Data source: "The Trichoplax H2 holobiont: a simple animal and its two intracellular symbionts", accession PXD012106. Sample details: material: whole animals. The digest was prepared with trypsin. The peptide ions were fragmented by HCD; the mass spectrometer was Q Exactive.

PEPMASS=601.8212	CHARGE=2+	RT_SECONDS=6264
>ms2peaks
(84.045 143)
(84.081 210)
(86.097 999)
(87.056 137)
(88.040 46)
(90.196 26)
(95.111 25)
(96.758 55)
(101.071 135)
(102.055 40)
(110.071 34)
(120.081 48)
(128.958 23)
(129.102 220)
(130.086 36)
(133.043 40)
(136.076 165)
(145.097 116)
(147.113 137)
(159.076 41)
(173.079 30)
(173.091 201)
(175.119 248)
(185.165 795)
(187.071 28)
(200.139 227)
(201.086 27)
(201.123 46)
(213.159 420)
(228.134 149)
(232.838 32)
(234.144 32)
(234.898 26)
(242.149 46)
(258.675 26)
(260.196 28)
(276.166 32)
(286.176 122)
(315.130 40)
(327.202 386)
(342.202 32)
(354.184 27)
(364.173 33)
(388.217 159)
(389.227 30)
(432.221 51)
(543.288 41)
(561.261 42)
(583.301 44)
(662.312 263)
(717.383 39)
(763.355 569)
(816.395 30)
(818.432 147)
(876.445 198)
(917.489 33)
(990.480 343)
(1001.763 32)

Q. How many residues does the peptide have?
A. Residue count: 10.

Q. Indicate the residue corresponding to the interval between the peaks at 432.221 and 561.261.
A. The residue mass of glutamate (E) is 129.043, which matches the gap of 129.040.

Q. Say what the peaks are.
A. 86.097 L/I immonium | 185.165 a2 | 763.355 y6 | 213.159 b2 | 327.202 b3 | 990.480 y8 | 662.312 y5 | 175.119 y1 | 200.139 int. LN-CO | 876.445 y7 | 228.134 int. LN | 84.045 E-H2O immonium | 87.056 N immonium | 101.071 Q immonium | 432.221 y3 | 561.261 y4 | 543.288 y9-H2O²⁺ | 102.055 E immonium

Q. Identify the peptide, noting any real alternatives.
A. VLNLTTEQER
Assignment confidence: 99%
Not ruled out: none

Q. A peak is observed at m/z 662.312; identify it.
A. The ion y5 accounts for m/z 662.312: the last 5 residues (TEQER), charge 1+.

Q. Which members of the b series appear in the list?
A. b2 and b3.